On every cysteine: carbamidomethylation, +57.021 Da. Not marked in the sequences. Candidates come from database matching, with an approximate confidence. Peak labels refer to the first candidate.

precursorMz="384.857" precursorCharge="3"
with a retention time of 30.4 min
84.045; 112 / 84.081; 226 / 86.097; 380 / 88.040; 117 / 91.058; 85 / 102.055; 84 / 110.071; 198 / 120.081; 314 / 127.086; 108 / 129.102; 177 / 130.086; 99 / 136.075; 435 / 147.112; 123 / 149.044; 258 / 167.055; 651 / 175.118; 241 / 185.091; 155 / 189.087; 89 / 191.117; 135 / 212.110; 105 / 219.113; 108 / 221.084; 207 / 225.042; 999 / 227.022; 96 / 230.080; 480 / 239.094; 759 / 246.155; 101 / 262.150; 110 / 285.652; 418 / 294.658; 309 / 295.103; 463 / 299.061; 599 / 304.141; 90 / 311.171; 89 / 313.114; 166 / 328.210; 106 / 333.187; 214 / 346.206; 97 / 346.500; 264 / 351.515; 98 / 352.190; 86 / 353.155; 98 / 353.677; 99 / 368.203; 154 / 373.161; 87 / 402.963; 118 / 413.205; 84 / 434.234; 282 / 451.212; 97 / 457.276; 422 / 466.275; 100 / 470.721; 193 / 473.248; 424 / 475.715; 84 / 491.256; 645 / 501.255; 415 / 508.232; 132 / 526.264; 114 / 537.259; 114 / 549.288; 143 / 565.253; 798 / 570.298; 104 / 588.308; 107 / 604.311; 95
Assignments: y1 = 175.12 | y2 = 262.15 | y3 = 333.19 | y4 = 434.23 | y5 = 491.26 | y6 = 588.31 | y6^2+ = 294.66 | b2 = 304.14 | b3 = 451.21 | b4 = 508.23 | b5 = 565.25 | y5-H2O = 473.25 | y6-H2O = 570.30 | y6-H2O^2+ = 285.65 | b5-CH4SO = 501.26 | a5 = 537.26 | immonium F = 120.08
Suggested sequence: RM(+15.99)FGGPGTASR
Reliability: 99%
Formula: C47H77N17O15S | Calculated monoisotopic mass: 1151.5506 Da | Explained intensity: 32% | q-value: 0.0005 | From protein: Vimentin (VIM, P08670) | Protein positions: 13-23 | Species: Homo sapiens | Neutral mass: 1151.549 Da | Residues the ladder does not order: R1-M2

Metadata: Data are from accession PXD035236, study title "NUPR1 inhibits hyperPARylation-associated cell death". Origin (species): Homo sapiens. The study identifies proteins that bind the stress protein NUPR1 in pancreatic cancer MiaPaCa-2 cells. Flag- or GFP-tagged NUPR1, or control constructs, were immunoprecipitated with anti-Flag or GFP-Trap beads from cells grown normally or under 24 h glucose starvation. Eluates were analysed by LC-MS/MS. The enzyme used for digestion was trypsin. The spectra come from Q Exactive Plus, and fragmentation was by HCD.